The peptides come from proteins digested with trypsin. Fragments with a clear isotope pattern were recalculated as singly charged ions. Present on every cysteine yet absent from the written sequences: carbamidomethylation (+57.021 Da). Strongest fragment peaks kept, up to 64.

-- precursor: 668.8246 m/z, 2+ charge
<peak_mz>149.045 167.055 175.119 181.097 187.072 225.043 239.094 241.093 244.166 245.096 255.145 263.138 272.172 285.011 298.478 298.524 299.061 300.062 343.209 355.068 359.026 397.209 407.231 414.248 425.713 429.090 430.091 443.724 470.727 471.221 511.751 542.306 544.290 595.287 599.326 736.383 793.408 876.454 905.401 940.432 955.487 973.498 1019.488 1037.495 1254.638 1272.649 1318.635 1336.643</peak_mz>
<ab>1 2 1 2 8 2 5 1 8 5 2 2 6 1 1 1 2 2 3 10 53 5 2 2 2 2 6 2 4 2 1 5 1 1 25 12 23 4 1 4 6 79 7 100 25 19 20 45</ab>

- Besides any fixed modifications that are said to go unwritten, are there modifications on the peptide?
  The answer is yes: oxidation on M5.

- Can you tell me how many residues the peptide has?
  It has 14 residues.

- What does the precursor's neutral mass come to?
  Neutral mass = 2 × (m/z − 1.00728) = 1335.635 Da.

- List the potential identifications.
  1) EGLPM[Oxidation]GHGGAAAPR (99%)

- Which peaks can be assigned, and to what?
  175.119 is y1 +R | 272.172 is y2 +P | 343.209 is y3 +A | 414.248 is y4 +A | 542.306 is y6 +GA | 599.326 is y7 +G | 736.383 is y8 +H | 793.408 is y9 +G | 940.432 is y10 +M[Oxidation] | 470.727 is y10++ | 1037.495 is y11 +P | 187.072 is b2 +EG | 397.209 is b4 +LP | 255.145 is y2-NH3 | 973.498 is y11-CH4SO | 905.401 is b10-H2O | 1336.643 is prec